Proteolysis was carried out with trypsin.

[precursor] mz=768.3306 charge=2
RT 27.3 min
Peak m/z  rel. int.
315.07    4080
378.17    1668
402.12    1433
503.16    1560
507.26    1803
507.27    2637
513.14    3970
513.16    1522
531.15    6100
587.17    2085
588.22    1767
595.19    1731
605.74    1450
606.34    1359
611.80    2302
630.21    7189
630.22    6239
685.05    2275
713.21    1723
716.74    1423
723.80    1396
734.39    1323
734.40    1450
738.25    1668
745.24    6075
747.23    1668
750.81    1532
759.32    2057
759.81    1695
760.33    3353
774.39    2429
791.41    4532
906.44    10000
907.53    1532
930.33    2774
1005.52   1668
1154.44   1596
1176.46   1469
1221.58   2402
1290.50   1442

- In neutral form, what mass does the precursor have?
  Evaluating 2 × (m/z − 1.00728) gives 1534.647 Da.

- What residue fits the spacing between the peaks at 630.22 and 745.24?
  The observed gap, 115.02, agrees with the residue mass of aspartate (D), 115.03.

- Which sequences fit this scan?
  AY[+79.9663]SEVDGQVFQGR (high, 99%)

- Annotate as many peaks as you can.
  y4 = 507.27, y5 = 606.34, y6 = 734.40, y7 = 791.41, y8 = 906.44, y9 = 1005.52, y11 = 1221.58, b2 = 315.07, b4 = 531.15, b5 = 630.22, b6 = 745.24, b8 = 930.33, b10 = 1176.46, y7-NH3 = 774.39, y12-H2O²⁺ = 723.80, b4-H2O = 513.14, parent-H2O²⁺ = 759.32, parent-NH3²⁺ = 759.81

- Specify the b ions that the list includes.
  b2, b4, b5, b6, b8 and b10.

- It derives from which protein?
  Probable RNA-binding protein 19 (RBM19, Q9Y4C8), residues 459 to 471.